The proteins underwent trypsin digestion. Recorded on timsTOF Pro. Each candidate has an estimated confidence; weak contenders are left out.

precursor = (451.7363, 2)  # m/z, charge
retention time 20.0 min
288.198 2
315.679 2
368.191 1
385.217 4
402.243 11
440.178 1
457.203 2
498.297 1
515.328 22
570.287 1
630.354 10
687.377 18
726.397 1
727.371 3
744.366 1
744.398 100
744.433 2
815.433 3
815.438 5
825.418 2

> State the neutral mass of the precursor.
The m/z less the proton mass (1.00728), all multiplied by 2, is 901.458 Da.

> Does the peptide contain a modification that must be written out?
No, none to report.

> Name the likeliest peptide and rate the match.
SAGGDINIR
How sure: 99%

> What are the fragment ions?
288.198 y2 | 402.243 y3 | 515.328 y4 | 630.354 y5 | 315.679 y5++ | 687.377 y6 | 744.398 y7 | 815.438 y8 | 385.217 y3-NH3 | 498.297 y4-NH3 | 726.397 y7-H2O | 727.371 y7-NH3

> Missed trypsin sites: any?
There are none.